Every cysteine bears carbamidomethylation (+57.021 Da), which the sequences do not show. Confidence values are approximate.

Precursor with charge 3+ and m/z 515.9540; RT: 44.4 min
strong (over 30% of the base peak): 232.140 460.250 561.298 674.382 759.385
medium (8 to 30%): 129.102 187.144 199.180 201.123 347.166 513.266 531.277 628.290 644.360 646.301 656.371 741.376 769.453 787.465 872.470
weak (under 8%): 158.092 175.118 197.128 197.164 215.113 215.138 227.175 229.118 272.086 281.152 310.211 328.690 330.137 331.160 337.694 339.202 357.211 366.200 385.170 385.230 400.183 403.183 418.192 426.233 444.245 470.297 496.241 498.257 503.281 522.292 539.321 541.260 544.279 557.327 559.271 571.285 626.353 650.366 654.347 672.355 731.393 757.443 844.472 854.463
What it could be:
#1 DIKSDSILLTLDGR - 0.99
Chemical formula: C66H116N18O24
Theoretical neutral mass: 1544.8410 Da
Error: -0.5 ppm
Explained intensity: 86%
Protein: Serine/threonine-protein kinase PAK 6 (PAK6, Q9NQU5)
Location: 526-539
Measured neutral mass: 1544.840 Da
Order not fixed by the main ion series: D1-I2
Peak identities: 158.092 (y1-17); 175.118 (y1); 187.144 (LT-28 internal); 197.128 (LT-18 internal); 199.180 (IL-28 internal); 201.123 (a2); 215.113 (y2-17); 215.138 (LT internal); 227.175 (IL internal); 229.118 (b2); 232.140 (y2); 281.152 (y5^2+); 328.690 (y6-18^2+); 330.137 (y3-17); 331.160 (KSD internal); 337.694 (y6^2+); 339.202 (b3-18); 347.166 (y3); 357.211 (b3); 385.230 (y7-18^2+); 403.183 (SDSI internal); 418.192 (KSDS internal); 426.233 (b4-18); 444.245 (b4); 460.250 (y4); 531.277 (a5); 541.260 (b5-18); 559.271 (b5); 561.298 (y5); 628.290 (b6-18); 646.301 (b6); 650.366 (y12-18^2+); 656.371 (y6-18); 674.382 (y6); 731.393 (a7); 741.376 (b7-18); 759.385 (b7); 769.453 (y7-18); 787.465 (y7); 844.472 (a8); 854.463 (b8-18); 872.470 (b8)

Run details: Organism(s): Homo sapiens. The enzyme used for digestion was trypsin. The fragments were produced by HCD.